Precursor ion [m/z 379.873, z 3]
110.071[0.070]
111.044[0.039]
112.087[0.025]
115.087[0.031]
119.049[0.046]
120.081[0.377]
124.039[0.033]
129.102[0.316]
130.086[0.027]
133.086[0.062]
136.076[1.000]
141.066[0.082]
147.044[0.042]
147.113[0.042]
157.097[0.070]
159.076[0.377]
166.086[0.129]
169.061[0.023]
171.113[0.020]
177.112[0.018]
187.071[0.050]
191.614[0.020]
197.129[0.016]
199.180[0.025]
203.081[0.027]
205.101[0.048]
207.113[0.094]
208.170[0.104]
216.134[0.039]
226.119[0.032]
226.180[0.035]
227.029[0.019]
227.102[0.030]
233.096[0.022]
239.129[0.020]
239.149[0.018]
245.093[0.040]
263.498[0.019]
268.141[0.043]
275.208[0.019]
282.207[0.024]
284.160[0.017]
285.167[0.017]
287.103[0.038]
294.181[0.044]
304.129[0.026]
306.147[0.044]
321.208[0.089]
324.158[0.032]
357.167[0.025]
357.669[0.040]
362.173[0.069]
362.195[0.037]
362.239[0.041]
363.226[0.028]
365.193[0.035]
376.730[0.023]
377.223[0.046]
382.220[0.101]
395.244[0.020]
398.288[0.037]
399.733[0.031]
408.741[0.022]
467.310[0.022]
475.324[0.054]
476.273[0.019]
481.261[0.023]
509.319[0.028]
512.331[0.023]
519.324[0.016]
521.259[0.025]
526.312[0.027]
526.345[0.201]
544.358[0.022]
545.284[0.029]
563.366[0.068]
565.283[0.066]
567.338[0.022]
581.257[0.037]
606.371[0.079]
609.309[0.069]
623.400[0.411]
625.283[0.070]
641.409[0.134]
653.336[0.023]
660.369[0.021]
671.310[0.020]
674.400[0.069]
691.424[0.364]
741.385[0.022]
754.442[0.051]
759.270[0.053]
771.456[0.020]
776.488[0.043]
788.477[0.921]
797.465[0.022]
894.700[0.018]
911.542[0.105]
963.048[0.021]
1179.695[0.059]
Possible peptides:
1) DAYPQRIKF [99%]
Mods: none
Elemental formula: C53H80N14O14
Intensity explained: 56%
Backbone bonds with an ion: 6 of 8
Organism: Homo sapiens
Neutral mass: 1136.597 Da
Residues whose order the peaks leave open: D1-A2, R6-I7
Assigned peaks: 166.086 [y1], 294.181 [y2], 563.366 [y4], 691.424 [y5], 788.477 [y6], 263.498 [y6+++], 476.273 [y7++], 187.071 [b2], 674.400 [y5-NH3], 771.456 [y6-NH3], 169.061 [b2-H2O], 159.076 [a2], 226.119 [internal PQ], 285.167 [internal QR], 382.220 [internal PQR], 398.288 [internal RIK], 526.345 [internal QRIK], 545.284 [internal YPQR], 623.400 [internal PQRIK], 112.087 [imm R-NH3], 120.081 [imm F], 136.076 [imm Y]

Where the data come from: Sample source (organism): Homo sapiens. Proteogenomic study of the MHC class I immunopeptidome of primary non-small cell lung cancer tumors, using sample-specific RNA-seq databases to identify MHC I-associated peptides and classify them as mutated or unmutated tumor antigens. All runs are tumor samples from individual patients, some injected twice, with no treatment or control groups. A protease was not used on the sample before the peptides were measured. Measured on orbitrap.